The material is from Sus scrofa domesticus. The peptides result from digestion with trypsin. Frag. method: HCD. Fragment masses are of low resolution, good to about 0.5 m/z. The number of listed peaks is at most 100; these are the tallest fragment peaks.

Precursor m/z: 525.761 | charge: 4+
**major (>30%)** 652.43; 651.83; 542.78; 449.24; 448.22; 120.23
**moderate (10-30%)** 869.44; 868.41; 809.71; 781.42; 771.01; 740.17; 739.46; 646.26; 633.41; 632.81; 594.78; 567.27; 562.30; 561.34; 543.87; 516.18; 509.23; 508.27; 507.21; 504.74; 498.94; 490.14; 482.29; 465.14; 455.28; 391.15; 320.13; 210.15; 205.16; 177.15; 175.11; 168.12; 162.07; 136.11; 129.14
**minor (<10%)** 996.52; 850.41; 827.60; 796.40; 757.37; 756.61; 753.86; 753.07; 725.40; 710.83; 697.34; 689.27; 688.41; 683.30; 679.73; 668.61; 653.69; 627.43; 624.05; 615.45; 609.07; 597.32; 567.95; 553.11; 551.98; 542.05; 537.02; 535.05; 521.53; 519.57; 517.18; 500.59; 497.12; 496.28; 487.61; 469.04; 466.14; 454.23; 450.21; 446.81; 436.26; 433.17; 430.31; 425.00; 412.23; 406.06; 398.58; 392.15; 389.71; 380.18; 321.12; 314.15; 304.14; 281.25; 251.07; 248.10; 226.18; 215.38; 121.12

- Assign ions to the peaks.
  120.23 (imm(F)) | 136.11 (imm(Y)) | 175.11 (y1) | 177.15 (a2) | 205.16 (b2) | 304.14 (y2) | 320.13 (b3) | 391.15 (y3) | 392.15 (y3 isotope) | 448.22 (y4) | 449.24 (y4 isotope) | 465.14 (b4-H2O) | 498.94 (y9²⁺) | 521.53 (p-H2O⁴⁺) | 561.34 (y5) | 562.30 (y5 isotope) | 567.27 (y10²⁺) | 597.32 (b5) | 624.05 (y11²⁺) | 632.81 (y16³⁺) | 688.41 (y12²⁺) | 689.27 (b12²⁺) | 697.34 (a6) | 725.40 (b6) | 781.42 (y7) | 809.71 (y14²⁺) | 850.41 (y8-H2O) | 868.41 (y8) | 869.44 (y8 isotope) | 996.52 (y9)

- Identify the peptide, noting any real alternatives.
  FGDYNKELHKSGYLGSER, 99%

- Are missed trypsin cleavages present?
  Yes: after K6 and K10 (2 in all).

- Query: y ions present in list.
  y1, y2, y3, y4, y5, y7, y8, y9, y10, y11, y12, y14 and y16.

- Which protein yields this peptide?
  FERM domain-containing protein (A0A8D0XG82), residues 134 to 151; it is shared, with other genes numbering 4.

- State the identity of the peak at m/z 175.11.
  Assignment for m/z 175.11: y1, i.e. the last residue (R), charge 1+.